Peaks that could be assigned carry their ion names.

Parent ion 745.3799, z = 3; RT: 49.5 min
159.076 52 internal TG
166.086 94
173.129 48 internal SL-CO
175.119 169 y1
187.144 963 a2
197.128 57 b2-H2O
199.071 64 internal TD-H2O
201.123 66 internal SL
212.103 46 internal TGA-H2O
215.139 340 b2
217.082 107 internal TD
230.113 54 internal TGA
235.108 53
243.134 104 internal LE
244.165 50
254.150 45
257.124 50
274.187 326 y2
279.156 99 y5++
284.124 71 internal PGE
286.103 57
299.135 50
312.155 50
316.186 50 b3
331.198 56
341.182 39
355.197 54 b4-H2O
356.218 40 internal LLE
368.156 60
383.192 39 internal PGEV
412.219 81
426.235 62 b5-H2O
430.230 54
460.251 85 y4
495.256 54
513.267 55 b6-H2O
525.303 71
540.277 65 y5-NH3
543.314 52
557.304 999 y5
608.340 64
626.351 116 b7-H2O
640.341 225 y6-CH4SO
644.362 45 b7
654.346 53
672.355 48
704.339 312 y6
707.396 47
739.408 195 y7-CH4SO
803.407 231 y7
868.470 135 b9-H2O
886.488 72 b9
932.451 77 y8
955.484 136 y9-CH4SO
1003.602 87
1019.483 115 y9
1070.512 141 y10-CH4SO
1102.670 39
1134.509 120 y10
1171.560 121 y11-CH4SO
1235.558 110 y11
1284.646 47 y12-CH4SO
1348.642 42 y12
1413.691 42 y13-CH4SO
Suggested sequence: TITGASLLELTDSEVM[+15.9949]PGEVR
Confidence in the match: 99%
Alternatives: -
Modifications: oxidation on M16
Molecular formula: C94H160N24O36S
Calculated mass: 2233.1148 Da
Precursor mass error: +1.4 ppm
Bond coverage: 14 of 20
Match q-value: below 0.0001
Taxon: Aliivibrio salmonicida
Measured neutral mass: 2233.118 Da
Order not shown by the fragments: T1-I2, G4-L7, L8-E9, G18-E19

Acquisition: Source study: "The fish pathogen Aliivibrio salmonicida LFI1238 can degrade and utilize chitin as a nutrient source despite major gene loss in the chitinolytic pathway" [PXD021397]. Sample source (organism): Aliivibrio salmonicida LFI1238. Digestion protease: trypsin. Fragment spectra were generated by HCD and measured on Q Exactive.